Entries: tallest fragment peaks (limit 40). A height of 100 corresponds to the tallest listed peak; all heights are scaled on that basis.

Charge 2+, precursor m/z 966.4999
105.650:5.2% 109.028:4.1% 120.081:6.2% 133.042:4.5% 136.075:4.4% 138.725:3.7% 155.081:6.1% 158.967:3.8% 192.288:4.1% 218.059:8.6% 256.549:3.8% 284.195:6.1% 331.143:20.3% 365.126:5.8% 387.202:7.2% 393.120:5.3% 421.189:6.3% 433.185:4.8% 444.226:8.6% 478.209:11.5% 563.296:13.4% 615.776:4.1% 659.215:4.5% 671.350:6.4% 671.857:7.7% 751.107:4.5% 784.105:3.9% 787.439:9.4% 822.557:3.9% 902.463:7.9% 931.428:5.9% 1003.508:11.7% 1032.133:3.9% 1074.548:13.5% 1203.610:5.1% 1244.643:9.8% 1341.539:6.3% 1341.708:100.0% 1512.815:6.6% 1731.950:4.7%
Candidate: LFC[+57.0215]GLPGLATDVQTVANR
Match confidence: good
Molecular formula: C84H138N24O26S
Monoisotopic mass: 1930.9935 Da
Error: -4.3 ppm
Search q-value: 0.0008
Precursor neutral mass: 1930.985 Da
Order not fixed by the main ion series: L1-C3, P6-L8, Q13-R18
Peak identities:
  787.439 y7
  902.463 y8 +D
  1003.508 y9 +T
  1074.548 y10 +A
  1341.708 y13 +PGL
  671.350 y13²⁺
  421.189 b3 +LFC[+57.0215]
  478.209 b4 +G
  1244.643 b12
  155.081 int(PG)
  218.059 int(C[+57.0215]G)
  331.143 int(C[+57.0215]GL)
  365.126 int(FC[+57.0215]G)
  120.081 F immonium
  133.042 C(cam) immonium
  671.857 y13²⁺+i

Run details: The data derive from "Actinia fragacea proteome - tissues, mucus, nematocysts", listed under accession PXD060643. The sample was prepared from Actinia fragacea. Protease used: trypsin. For these measurements the instrument was Q Exactive HF.